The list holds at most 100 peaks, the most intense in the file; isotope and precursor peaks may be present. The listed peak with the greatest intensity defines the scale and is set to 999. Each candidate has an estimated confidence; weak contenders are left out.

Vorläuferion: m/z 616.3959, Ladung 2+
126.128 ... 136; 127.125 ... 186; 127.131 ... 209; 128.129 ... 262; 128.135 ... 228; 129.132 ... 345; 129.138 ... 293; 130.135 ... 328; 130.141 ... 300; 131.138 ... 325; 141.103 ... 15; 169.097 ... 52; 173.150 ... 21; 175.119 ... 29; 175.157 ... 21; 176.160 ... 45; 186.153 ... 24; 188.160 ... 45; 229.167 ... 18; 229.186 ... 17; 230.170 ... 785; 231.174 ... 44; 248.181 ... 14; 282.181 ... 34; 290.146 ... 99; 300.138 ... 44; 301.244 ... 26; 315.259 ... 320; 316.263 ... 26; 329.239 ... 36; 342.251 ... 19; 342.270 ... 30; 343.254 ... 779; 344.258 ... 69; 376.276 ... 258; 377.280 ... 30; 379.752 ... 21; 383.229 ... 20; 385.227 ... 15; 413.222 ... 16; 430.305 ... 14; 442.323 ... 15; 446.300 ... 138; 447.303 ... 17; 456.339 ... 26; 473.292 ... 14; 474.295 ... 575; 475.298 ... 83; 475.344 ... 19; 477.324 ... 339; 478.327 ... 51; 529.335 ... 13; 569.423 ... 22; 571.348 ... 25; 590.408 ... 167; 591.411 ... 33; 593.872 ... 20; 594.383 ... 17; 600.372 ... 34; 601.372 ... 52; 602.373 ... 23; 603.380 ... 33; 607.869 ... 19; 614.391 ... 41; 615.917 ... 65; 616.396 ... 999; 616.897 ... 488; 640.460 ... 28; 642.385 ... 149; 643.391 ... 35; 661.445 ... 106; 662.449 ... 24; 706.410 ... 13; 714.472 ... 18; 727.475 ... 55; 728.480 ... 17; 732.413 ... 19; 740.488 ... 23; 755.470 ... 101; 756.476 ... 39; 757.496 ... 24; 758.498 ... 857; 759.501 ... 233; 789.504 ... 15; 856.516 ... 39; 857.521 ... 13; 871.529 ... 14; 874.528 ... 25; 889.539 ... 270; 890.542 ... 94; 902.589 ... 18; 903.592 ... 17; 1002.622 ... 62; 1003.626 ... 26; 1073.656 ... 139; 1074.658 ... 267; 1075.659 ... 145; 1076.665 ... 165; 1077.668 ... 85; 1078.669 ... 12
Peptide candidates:
1. [+229.1629]-LMPAITK[+229.1629] (almost certain, 99%)
Elemental formula: C51[13C]8H104N10[15N]2O13S; Monoisotopic mass: 1230.7776 Da; Precursor error: -0.3 ppm; From protein: Nuclear protein MDM1 (Dmel\CG17816, A8JQV3); Location: 477-483; Taxon: Drosophila melanogaster
Explained peaks: 376.276 = y1, 477.324 = y2, 590.408 = y3, 661.445 = y4, 758.498 = y5, 379.752 = y5++, 889.539 = y6, 343.254 = b1, 474.295 = b2, 571.348 = b3, 642.385 = b4, 755.470 = b5, 856.516 = b6, 740.488 = y5-H2O, 871.529 = y6-H2O, 315.259 = a1, 446.300 = a2, 614.391 = a4, 727.475 = a5, 616.396 = precursor++, 141.103 = internal-PA-CO, 169.097 = internal-PA, 282.181 = internal-PAI, 300.138 = internal-MPA, 383.229 = internal-PAIT, 413.222 = internal-MPAI, 230.170 = intact tag, 126.128 = tag reporter, 127.125 = tag reporter, 127.131 = tag reporter, 128.129 = tag reporter, 128.135 = tag reporter, 129.132 = tag reporter, 129.138 = tag reporter, 130.135 = tag reporter, 130.141 = tag reporter, 131.138 = tag reporter, 231.174 = intact tag 13C, 316.263 = a1 13C, 344.258 = b1 13C, 377.280 = y1 13C, 447.303 = a2 13C, 475.298 = b2 13C, 478.327 = y2 13C, 591.411 = y3 13C, 616.897 = precursor++ 13C, 643.391 = b4 13C, 662.449 = y4 13C, 728.480 = a5 13C, 756.476 = b5 13C, 759.501 = y5 13C, 857.521 = b6 13C, 890.542 = y6 13C

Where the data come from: The biological source of the sample is Drosophila melanogaster. Recorded for this sample: run type: fraction series; strain: w1118; material: thorax (skeletal muscle), male; mixed conditions: age 1 week and 8 weeks; fraction: 15. The protease here was trypsin. Instrument: Orbitrap Fusion (fragmentation by HCD).